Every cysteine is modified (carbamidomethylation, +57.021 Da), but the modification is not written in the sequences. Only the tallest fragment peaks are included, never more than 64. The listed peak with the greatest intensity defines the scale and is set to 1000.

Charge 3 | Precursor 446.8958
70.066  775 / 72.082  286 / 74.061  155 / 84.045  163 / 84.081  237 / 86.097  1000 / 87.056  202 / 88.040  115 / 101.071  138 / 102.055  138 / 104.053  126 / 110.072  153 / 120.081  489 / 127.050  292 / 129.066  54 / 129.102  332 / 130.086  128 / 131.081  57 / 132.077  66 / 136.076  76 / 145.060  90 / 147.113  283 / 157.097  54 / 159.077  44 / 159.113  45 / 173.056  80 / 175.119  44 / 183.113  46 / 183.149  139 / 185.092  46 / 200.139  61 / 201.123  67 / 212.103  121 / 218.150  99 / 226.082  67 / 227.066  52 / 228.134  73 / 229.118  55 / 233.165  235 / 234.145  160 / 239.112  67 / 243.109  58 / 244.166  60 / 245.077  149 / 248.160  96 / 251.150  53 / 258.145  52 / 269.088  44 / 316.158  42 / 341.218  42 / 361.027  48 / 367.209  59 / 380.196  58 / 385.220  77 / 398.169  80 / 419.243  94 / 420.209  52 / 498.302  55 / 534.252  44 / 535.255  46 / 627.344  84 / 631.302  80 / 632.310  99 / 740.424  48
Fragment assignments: y1 147.11, y1 2+ 74.06, y2 248.16, y3 385.22, y4 498.30, y5 627.34, y6 740.42, y7 2+ 419.24, b2 173.06, y1-H2O 129.10, y1-NH3 130.09, y3-H2O 367.21, b3-H2O 269.09, a2 145.06, imm P 70.07, imm E-H2O 84.05, imm K-NH3 84.08, imm L/I 86.10, imm N 87.06, imm D 88.04, imm Q 101.07, imm E 102.06, imm H 110.07
Peptide call: GDNQSPIELHTK, 0.99
Modified residues: none
Theoretical neutral mass: 1337.6575 Da
Error: +6.0 ppm
Bonds covered: 8 of 11
Measured neutral mass: 1337.666 Da
Order not fixed by the main ion series: G1-D2, N3-S5

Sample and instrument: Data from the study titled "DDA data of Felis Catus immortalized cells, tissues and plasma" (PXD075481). Sample origin: Felis catus. Sample details: material: brain tissue; health: healthy. Protein digestion was performed with trypsin. Spectra from Q Exactive HF, fragmentation method HCD.